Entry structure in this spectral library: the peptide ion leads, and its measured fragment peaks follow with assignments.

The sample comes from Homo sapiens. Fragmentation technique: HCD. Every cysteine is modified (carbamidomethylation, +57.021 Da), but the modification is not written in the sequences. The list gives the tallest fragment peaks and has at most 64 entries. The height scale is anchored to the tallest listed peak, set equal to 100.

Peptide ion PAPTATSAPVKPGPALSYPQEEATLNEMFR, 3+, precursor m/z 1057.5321
    [129.1022,8]
    [141.1021,14] (a2)
    [169.0969,19] (b2)
    [171.1125,8] (PT-CO internal)
    [181.0967,9] (PT-H2O internal)
    [199.1075,9] (PT internal)
    [226.1182,16] (PQ internal)
    [252.1336,17] (PGP internal)
    [270.1442,12] (APT internal)
    [323.1704,13] (PGPA internal)
    [325.2228,14] (PVK internal)
    [353.1812,15]
    [355.1598,11] (PQE internal)
    [367.1974,8] (b4)
    [371.1921,14] (PTAT internal)
    [420.2231,15] (b5-H2O)
    [436.2550,13] (PGPAL internal)
    [438.2339,14] (b5)
    [453.2256,7] (y3)
    [484.2009,8] (PQEE internal)
    [493.2384,8]
    [511.2475,20]
    [521.2717,8] (b6-H2O)
    [529.2610,16] (PTATSA internal)
    [539.2816,11] (b6)
    [582.2742,8] (y4)
    [626.3098,7] (b7)
    [661.3293,7]
    [679.3408,18] (b8-H2O)
    [696.3127,17] (y5)
    [697.3476,21] (b8)
    [724.3281,13] (y12-NH3++)
    [732.8415,75] (y12++)
    [760.4683,12]
    [809.3964,12] (y6)
    [814.3713,9] (y13++)
    [814.4408,8]
    [814.8731,12] (y13++ isotope)
    [847.5046,11]
    [854.4666,8]
    [893.4698,8] (b10)
    [910.4423,22] (y7)
    [981.4797,26] (y8)
    [995.4995,7]
    [1001.5014,9] (y28+++)
    [1010.5651,22]
    [1051.8564,8] (parent-NH3+++)
    [1075.5134,29] (y19++)
    [1110.5244,22] (y9)
    [1139.5603,10] (y20++)
    [1237.6296,42] (y22++)
    [1239.5663,27] (y10)
    [1273.1432,14] (y23++)
    [1316.6614,19] (y24++)
    [1367.1768,24] (y25++)
    [1402.6989,12] (y26++)
    [1464.6764,100] (y12)
    [1501.7485,17] (y28++)
    [1503.2153,7]
    [1538.8201,14]
    [1627.7378,8] (y13)
    [1706.9115,11] (b18)
    [1714.7717,11] (y14)
    [2150.0322,11] (y19)
Reliability: 0.99

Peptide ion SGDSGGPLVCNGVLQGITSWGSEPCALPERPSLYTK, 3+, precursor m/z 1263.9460
    [145.0608,10] (b2)
    [147.1125,15] (y1)
    [159.0913,17] (Imm-W)
    [183.1487,14] (PL-CO internal)
    [211.1436,14] (PL internal)
    [248.1596,18] (y2)
    [260.0867,17] (b3)
    [268.1652,13] (GPL internal)
    [325.1865,13] (GGPL internal)
    [329.1288,13] (PCA internal)
    [411.2227,12] (y3)
    [412.2157,16]
    [431.1687,13] (VCNG internal)
    [443.1510,28] (b6-H2O)
    [461.1619,29] (b6)
    [508.3134,11]
    [511.2868,18]
    [529.2224,12]
    [545.7968,77] (y9++)
    [558.2130,12] (b7)
    [602.3372,13] (y10++)
    [635.2762,11]
    [643.3046,24] (a8)
    [653.2873,28] (b8-H2O)
    [671.2977,59] (b8)
    [708.3954,16] (y6)
    [725.3482,12]
    [739.3008,20]
    [742.3716,28] (a9)
    [752.3561,32] (b9-H2O)
    [766.3989,82] (y13++)
    [770.3653,82] (b9)
    [864.5021,10] (y7)
    [874.4377,11] (y15++)
    [902.9487,30] (y16++)
    [930.3934,12] (b10)
    [995.9873,13] (y17++)
    [1039.5055,23] (y18++)
    [1090.0321,31] (y19++)
    [1090.5732,100] (y9)
    [1091.0214,30]
    [1110.5632,17]
    [1110.8773,38]
    [1130.2445,14]
    [1175.0781,34] (y21++)
    [1200.5166,13] (b13)
    [1203.6860,11] (y10)
    [1230.6031,15] (y22-NH3++)
    [1239.1193,16] (y22++)
    [1246.6088,11]
    [1258.2554,13] (parent-NH3+++)
    [1295.6571,44] (y23++)
    [1373.6989,21] (y25++)
    [1430.7158,20] (y26++)
    [1502.1962,20] (y27-NH3++)
    [1502.7554,18]
    [1510.7123,86] (y27++)
    [1531.7925,34] (y13)
    [1560.2488,23] (y28++)
    [1665.3160,11] (y30++)
    [1665.8110,27] (y30++ isotope)
    [1797.8846,13]
    [1804.8745,11] (y16)
    [1805.9004,10]
Reliability: 0.99

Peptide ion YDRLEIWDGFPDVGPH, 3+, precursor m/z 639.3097
    [110.0724,4] (Imm-H)
    [120.0820,48] (Imm-F)
    [130.0664,12]
    [132.0822,4]
    [136.0768,5] (Imm-Y)
    [141.1032,2]
    [156.0781,19] (y1)
    [159.0930,41] (Imm-W)
    [170.0616,4]
    [177.1031,4]
    [185.0936,3] (PD-CO internal)
    [187.0882,6]
    [213.0886,10] (PD internal)
    [235.1208,10] (y2-H2O)
    [243.1356,2] (LE internal)
    [253.1316,27] (y2)
    [285.0895,12]
    [292.1414,3] (y3-H2O)
    [302.1158,6] (WD internal)
    [302.1505,2] (y6-H2O++)
    [310.1536,30] (y3)
    [311.1556,48] (y6++)
    [342.1107,3]
    [359.1384,5] (WDG internal)
    [369.1805,4] (PDVG internal)
    [381.7145,4]
    [384.6895,2] (y7++)
    [391.2111,2] (y4-H2O)
    [409.2228,47] (y4)
    [435.2035,5] (b3)
    [443.1730,2]
    [466.2371,3] (PDVGP internal)
    [474.7562,6]
    [484.2439,3]
    [488.7528,3] (b7++)
    [512.3243,2] (RLEI internal)
    [524.2514,16] (y5)
    [546.2675,4] (b8++)
    [548.2863,4] (b4)
    [555.2438,2]
    [574.7751,6] (b9++)
    [597.2884,2]
    [603.2947,7] (y6-H2O)
    [621.3041,100] (y6)
    [649.3326,6] (a5)
    [660.3071,2] (b5-NH3)
    [677.3313,47] (b5)
    [762.4199,9] (a6)
    [768.3728,4] (y7)
    [779.3697,2]
    [790.4163,47] (b6)
    [825.3949,18] (y8)
    [863.4089,2]
    [892.4651,4]
    [940.4238,14] (y9)
    [948.4998,3] (a7)
    [962.4655,7]
    [976.4942,11] (b7)
    [993.5262,3]
    [1091.5266,15] (b8)
    [1109.5205,2]
    [1148.5459,39] (b9)
    [1267.6215,9] (a10)
    [1295.6189,9] (b10)
Reliability: 0.99